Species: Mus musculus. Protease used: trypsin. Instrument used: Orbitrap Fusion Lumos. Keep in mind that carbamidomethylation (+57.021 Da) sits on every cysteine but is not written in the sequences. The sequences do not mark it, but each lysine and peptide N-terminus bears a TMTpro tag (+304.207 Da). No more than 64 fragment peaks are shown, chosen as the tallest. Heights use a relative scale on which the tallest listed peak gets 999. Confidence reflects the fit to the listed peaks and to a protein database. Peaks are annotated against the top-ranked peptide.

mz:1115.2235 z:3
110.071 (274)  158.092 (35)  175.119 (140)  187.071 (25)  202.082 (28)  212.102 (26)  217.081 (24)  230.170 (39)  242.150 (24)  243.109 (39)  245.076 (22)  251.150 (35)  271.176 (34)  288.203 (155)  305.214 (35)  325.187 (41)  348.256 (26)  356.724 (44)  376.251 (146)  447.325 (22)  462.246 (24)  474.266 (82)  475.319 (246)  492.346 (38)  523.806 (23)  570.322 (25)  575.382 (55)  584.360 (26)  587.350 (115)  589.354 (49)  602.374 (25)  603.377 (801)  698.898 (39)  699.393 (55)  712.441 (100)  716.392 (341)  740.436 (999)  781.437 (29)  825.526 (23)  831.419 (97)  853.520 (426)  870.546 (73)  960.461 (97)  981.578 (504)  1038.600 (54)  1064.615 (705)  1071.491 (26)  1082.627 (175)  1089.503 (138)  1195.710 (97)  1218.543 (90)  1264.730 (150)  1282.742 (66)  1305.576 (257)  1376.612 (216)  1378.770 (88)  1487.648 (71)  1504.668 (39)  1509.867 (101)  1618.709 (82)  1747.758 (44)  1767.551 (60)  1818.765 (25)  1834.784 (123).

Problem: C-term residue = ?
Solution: Arginine, symbol R.

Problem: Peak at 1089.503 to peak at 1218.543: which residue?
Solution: That is a gap of 129.040, so it matches glutamate (E) (residue mass 129.043).

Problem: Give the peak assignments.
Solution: 175.119 = y1+; 288.203 = y2+; 474.266 = y4+; 587.350 = y5+; 716.392 = y6+; 831.419 = y7+; 960.461 = y8+; 1089.503 = y9+; 1218.543 = y10+; 1305.576 = y11+; 1376.612 = y12+; 1504.668 = y13+; 1618.709 = y14+; 1747.758 = y15+; 1834.784 = y16+; 376.251 = b1+; 475.319 = b2+; 603.377 = b3+; 740.436 = b4+; 853.520 = b5+; 981.578 = b6+; 1082.627 = b7+; 1195.710 = b8+; 1282.742 = b9+; 698.898 = b10++; 1509.867 = b11+; 158.092 = y1-NH3+; 271.176 = y2-NH3+; 570.322 = y5-NH3+; 1071.491 = y9-H2O+; 1487.648 = y13-NH3+; 1064.615 = b7-H2O+; 589.354 = b8-H2O++; 1264.730 = b9-H2O+; 1378.770 = b10-H2O+; 348.256 = a1+; 447.325 = a2+; 575.382 = a3+; 712.441 = a4+; 825.526 = a5+; 187.071 = int. GE; 202.082 = int. SN; 217.081 = int. SE; 242.150 = int. LQ; 243.109 = int. NQ; 245.076 = int. ED; 251.150 = int. HL; 110.071 = immonium H; 305.214 = intact tag; 699.393 = b10++ isotope

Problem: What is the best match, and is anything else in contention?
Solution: AVQHLQTISNLSENQASEEEDELGELR [99%]

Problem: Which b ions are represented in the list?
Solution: b1, b2, b3, b4, b5, b6, b7, b8, b9, b10 and b11.

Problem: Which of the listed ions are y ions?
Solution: y1, y2, y4, y5, y6, y7, y8, y9, y10, y11, y12, y13, y14, y15 and y16.

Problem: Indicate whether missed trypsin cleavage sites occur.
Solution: Count: 0.

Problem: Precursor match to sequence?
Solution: Referenced to the computed m/z of 1115.2239, the error is -0.4 ppm.